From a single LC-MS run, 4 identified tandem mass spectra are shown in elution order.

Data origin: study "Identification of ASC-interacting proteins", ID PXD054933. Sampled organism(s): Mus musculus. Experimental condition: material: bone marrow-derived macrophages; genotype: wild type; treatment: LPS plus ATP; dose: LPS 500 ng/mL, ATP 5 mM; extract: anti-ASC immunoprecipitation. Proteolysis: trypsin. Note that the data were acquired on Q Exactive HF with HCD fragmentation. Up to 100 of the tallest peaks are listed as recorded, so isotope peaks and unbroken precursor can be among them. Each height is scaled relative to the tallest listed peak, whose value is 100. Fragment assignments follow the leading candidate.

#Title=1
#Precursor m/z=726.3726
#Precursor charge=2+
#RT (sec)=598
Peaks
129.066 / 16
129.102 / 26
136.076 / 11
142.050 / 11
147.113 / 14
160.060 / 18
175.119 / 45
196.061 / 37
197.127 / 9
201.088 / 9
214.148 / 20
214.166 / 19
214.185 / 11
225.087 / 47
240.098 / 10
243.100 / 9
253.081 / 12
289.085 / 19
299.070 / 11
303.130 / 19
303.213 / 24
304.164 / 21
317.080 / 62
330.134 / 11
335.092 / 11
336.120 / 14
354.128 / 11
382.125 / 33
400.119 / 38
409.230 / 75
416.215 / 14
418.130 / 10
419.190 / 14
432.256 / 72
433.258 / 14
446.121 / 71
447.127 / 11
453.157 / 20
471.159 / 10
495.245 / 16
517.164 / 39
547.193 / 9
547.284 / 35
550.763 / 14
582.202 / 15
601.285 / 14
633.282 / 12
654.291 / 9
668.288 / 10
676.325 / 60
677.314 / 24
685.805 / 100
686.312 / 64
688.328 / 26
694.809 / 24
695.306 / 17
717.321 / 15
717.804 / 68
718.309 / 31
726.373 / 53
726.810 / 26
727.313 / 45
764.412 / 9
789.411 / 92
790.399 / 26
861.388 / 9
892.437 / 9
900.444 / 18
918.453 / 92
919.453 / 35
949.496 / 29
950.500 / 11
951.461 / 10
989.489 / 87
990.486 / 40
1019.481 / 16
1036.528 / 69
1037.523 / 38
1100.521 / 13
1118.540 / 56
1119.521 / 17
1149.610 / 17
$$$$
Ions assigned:
| m/z | ion |
|---|---|
| 175.119 | y1 +R |
| 409.230 | y3 +PH |
| 764.412 | y6 +NLQ |
| 949.496 | y8 +GQ |
| 1036.528 | y9 +S |
| 1149.610 | y10 +I |
| 303.130 | b3 +SSQ |
| 416.215 | b4 +I |
| 688.328 | b7 +SGQ |
| 726.373 | precursor^2 |
| 950.500 | y8 isotope |
| 1037.523 | y9 isotope |
Putative peptide: SSQISGQNLQPHR
Conf.: high
Alternative assignments: n/a

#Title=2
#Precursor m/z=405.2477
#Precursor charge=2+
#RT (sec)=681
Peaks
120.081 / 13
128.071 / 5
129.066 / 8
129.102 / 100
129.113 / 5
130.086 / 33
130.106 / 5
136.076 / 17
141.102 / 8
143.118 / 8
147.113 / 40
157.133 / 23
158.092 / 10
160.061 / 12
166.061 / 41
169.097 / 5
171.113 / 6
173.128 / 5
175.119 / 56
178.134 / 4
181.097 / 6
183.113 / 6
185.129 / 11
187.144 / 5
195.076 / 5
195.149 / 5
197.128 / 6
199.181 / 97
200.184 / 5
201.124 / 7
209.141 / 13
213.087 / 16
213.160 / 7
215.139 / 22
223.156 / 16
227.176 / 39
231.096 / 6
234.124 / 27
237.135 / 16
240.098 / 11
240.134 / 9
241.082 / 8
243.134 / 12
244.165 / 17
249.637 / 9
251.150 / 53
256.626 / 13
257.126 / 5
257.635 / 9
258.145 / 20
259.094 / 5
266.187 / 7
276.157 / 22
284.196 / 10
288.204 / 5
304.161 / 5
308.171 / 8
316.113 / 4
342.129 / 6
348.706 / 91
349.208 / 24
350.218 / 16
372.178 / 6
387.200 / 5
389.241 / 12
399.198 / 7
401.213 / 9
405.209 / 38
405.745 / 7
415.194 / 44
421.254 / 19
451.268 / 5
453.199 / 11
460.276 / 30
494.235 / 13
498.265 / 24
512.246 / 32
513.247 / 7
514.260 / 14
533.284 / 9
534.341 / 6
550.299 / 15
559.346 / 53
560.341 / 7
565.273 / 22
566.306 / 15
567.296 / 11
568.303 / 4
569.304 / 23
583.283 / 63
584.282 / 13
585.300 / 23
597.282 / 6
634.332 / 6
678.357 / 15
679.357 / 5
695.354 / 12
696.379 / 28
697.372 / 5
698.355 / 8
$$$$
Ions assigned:
| m/z | ion |
|---|---|
| 147.113 | y1 +K |
| 276.157 | y2 +E |
| 389.241 | y3 +L |
| 460.276 | y4 +A |
| 559.346 | y5 +V |
| 348.706 | y6^2 +H |
| 251.150 | b2 +IH |
| 350.218 | b3 +V |
| 421.254 | b4 +A |
| 534.341 | b5 +L |
| 129.102 | y1-H2O |
| 130.086 | y1-NH3 |
| 258.145 | y2-H2O |
| 223.156 | a2 |
| 284.196 | int VAL |
| 308.171 | int HVA |
| 130.106 | y1-H2O isotope |
| 349.208 | y6^2 isotope |
Putative peptide: IHVALEK
Conf.: high
Alternative assignments: n/a

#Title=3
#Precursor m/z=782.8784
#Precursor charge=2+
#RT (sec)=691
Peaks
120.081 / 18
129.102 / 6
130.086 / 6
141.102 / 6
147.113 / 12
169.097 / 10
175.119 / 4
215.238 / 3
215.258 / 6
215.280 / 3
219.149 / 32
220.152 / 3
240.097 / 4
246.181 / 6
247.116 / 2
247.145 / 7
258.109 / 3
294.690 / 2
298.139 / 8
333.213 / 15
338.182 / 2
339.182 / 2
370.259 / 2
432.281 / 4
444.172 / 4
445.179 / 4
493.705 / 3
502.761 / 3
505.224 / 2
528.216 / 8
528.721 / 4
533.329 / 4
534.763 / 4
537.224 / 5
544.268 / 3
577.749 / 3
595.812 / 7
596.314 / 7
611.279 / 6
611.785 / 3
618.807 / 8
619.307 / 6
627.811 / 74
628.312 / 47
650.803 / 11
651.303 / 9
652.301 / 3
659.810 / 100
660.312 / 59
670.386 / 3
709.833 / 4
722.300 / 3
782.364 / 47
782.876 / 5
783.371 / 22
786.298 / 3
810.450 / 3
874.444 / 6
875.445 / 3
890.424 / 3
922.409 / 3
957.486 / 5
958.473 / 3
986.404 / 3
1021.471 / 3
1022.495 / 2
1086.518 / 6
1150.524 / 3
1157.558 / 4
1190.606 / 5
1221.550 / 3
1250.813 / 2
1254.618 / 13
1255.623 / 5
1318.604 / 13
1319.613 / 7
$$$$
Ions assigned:
| m/z | ion |
|---|---|
| 147.113 | y1 +K |
| 246.181 | y2 +V |
| 333.213 | y3 +S |
| 432.281 | y4 +V |
| 533.329 | y5 +T |
| 670.386 | y6 +H |
| 874.444 | y8 +GM[Oxidation] |
| 1021.471 | y9 +M[Oxidation] |
| 1150.524 | y10 +E |
| 1221.550 | y11 +A |
| 611.279 | y11^2 |
| 1318.604 | y12 +P |
| 659.810 | y12^2 |
| 247.145 | b2 +FV |
| 709.833 | b13^2 |
| 129.102 | y1-H2O |
| 130.086 | y1-NH3 |
| 810.450 | y8-CH4SO |
| 957.486 | y9-CH4SO |
| 1086.518 | y10-CH4SO |
| 1157.558 | y11-CH4SO |
| 1254.618 | y12-CH4SO |
| 627.811 | y12-CH4SO^2 |
| 650.803 | y12-H2O^2 |
| 219.149 | a2 |
| 782.876 | precursor^2 |
| 141.102 | int PA-CO |
| 169.097 | int PA |
| 298.139 | int PAE |
| 338.182 | int HTV |
| 120.081 | imm F |
| 220.152 | a2 isotope |
| 611.785 | y11^2 isotope |
| 628.312 | y12-CH4SO^2 isotope |
| 651.303 | y12-H2O^2 isotope |
| 660.312 | y12^2 isotope |
| 875.445 | y8 isotope |
| 1255.623 | y12-CH4SO isotope |
| 1319.613 | y12 isotope |
Putative peptide: FVPAEM[Oxidation]GM[Oxidation]HTVSVK
Conf.: high
Alternative assignments: n/a

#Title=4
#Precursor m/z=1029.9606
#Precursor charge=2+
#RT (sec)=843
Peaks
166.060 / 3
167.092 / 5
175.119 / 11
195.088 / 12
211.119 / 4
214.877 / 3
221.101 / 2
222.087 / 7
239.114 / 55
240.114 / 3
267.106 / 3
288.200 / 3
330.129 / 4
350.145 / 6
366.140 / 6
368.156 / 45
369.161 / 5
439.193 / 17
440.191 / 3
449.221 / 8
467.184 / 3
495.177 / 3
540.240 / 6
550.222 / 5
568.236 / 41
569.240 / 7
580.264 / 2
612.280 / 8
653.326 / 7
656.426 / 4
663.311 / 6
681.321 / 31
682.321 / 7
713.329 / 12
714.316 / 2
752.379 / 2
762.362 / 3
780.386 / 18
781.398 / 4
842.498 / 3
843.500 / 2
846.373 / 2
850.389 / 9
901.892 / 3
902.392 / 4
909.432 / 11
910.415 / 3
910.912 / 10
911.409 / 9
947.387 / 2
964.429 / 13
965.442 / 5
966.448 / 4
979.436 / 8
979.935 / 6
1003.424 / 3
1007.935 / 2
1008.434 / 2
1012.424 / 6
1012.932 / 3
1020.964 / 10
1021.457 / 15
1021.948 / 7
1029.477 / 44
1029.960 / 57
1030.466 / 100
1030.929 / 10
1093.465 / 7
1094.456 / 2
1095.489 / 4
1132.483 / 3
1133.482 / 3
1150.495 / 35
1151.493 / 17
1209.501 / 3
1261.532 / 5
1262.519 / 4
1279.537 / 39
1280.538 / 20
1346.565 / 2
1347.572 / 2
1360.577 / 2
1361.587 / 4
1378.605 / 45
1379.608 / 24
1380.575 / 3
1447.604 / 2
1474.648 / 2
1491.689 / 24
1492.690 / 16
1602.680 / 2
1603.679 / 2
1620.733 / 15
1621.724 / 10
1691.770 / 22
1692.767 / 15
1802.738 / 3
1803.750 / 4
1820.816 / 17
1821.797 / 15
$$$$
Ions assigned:
| m/z | ion |
|---|---|
| 175.119 | y1 +R |
| 288.200 | y2 +I |
| 449.221 | y3 +C[+58.0055] |
| 612.280 | y4 +Y |
| 713.329 | y5 +T |
| 850.389 | y6 +H |
| 964.429 | y7 +N |
| 1093.465 | y8 +E |
| 1150.495 | y9 +G |
| 1279.537 | y10 +E |
| 1378.605 | y11 +V |
| 1491.689 | y12 +I |
| 1620.733 | y13 +E |
| 1691.770 | y14 +A |
| 1820.816 | y15 +E |
| 910.912 | y15^2 |
| 979.436 | y16^2 +H |
| 239.114 | b2 +TH |
| 368.156 | b3 +E |
| 439.193 | b4 +A |
| 568.236 | b5 +E |
| 681.321 | b6 +I |
| 780.386 | b7 +V |
| 909.432 | b8 +E |
| 1095.489 | b10 +GE |
| 1132.483 | y9-H2O |
| 1261.532 | y10-H2O |
| 1262.519 | y10-NH3 |
| 1361.587 | y11-NH3 |
| 902.392 | y15-NH3^2 |
| 221.101 | b2-H2O |
| 350.145 | b3-H2O |
| 550.222 | b5-H2O |
| 663.311 | b6-H2O |
| 211.119 | a2 |
| 540.240 | a5 |
| 653.326 | a6 |
| 1020.964 | precursor-H2O^2 |
| 1021.457 | precursor-NH3^2 |
| 1029.960 | precursor^2 |
| 267.106 | int HE |
| 330.129 | int EAE |
| 240.114 | b2 isotope |
| 369.161 | b3 isotope |
| 569.240 | b5 isotope |
| 682.321 | b6 isotope |
| 911.409 | y15^2 isotope |
| 979.935 | y16^2 isotope |
| 1030.466 | precursor^2 isotope |
| 1133.482 | y9-H2O isotope |
| 1151.493 | y9 isotope |
| 1280.538 | y10 isotope |
| 1379.608 | y11 isotope |
| 1492.690 | y12 isotope |
| 1621.724 | y13 isotope |
| 1692.767 | y14 isotope |
Putative peptide: THEAEIVEGENHTYC[+58.0055]IR
Conf.: fairly high
Alternative assignments: n/a